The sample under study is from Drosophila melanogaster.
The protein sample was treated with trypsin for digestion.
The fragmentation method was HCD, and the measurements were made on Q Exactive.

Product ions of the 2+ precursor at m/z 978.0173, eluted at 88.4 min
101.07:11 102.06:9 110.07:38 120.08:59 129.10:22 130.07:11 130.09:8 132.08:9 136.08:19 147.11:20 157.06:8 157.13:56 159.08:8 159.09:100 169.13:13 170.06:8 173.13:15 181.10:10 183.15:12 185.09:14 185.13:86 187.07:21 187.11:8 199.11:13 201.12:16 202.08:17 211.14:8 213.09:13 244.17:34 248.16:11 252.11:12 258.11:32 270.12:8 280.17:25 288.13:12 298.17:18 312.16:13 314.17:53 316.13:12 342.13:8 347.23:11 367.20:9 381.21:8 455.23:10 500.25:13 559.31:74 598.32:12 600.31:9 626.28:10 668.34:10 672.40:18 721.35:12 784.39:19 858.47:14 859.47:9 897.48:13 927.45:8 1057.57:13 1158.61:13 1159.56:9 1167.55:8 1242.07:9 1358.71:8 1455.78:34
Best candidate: ALEWPSLTAQWLPDVTK [0.99]
Elemental formula: C92H139N21O26 | Mass error: +0.0 ppm | Matched intensity: 60% | Protein's organism: Drosophila melanogaster | Specificity: one end was not made by the enzyme | Residues the ladder does not order: A1-L2, P5-L7, A9-Q10, P13-D14
Fragment annotation: 101.07 (imm Q); 102.06 (imm E); 129.10 (y1-H2O+); 130.09 (y1-NH3+); 147.11 (y1+); 157.13 (a2+); 159.09 (imm W); 173.13 (SL-CO internal); 183.15 (LP-CO internal); 185.09 (PS internal); 185.13 (b2+); 201.12 (SL internal); 211.14 (LP internal); 213.09 (PD internal); 248.16 (y2+); 280.17 (PSL-H2O internal); 288.13 (EW-CO internal); 298.17 (PSL internal); 312.16 (PDV internal); 314.17 (b3+); 316.13 (EW internal); 347.23 (y3+); 500.25 (b4+); 559.31 (y5+); 598.32 (PSLTAQ internal); 672.40 (y6+); 858.47 (y7+); 1057.57 (y9+); 1158.61 (y10+); 1455.78 (y13+)